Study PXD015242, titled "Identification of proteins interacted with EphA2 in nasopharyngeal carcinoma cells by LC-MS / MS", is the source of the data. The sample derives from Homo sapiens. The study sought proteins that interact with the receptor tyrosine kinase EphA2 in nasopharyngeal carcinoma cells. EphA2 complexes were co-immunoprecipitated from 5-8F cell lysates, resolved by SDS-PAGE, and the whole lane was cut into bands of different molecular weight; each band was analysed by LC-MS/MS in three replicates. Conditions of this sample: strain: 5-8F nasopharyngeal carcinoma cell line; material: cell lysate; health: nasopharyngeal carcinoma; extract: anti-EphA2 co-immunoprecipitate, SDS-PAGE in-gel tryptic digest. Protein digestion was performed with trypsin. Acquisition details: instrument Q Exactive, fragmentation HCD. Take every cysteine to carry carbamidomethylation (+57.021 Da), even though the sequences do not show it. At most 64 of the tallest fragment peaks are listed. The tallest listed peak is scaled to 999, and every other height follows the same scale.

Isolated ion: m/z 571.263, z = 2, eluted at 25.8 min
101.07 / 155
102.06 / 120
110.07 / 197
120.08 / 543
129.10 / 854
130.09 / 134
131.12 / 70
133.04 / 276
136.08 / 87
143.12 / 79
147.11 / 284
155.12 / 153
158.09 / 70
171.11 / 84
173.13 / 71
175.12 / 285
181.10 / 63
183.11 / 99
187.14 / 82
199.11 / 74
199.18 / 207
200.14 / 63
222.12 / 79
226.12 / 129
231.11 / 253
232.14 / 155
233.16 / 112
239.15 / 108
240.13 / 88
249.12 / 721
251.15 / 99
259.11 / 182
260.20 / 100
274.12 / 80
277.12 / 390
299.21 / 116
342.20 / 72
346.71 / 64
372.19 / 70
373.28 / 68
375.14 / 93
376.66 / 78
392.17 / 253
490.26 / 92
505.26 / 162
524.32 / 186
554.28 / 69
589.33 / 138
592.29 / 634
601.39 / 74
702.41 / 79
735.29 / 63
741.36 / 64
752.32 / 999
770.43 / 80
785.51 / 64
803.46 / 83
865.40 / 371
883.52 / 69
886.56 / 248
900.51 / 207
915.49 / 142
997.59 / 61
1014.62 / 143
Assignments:
  175.12 y1 +R
  232.14 y2 +G
  392.17 y3 +C
  505.26 y4 +I
  592.29 y5 +S
  752.32 y6 +C
  376.66 y6 2+
  865.40 y7 +I
  277.12 b2 +EF
  158.09 y1-NH3
  375.14 y3-NH3
  735.29 y6-NH3
  259.11 b2-H2O
  372.19 b3-H2O
  102.06 a1
  249.12 a2
  274.12 internal IC
  120.08 Imm-F
  133.04 Imm-C(cam)
Peptide: EFICSICGR (confident)
Molecular formula: C47H76N14O15S2 | Calculated monoisotopic mass: 1140.5056 Da | Matched intensity: 49% | Protein match: Zinc finger and BTB domain-containing protein 11 (ZBTB11, O95625) | Location: 650-658 | Organism: Homo sapiens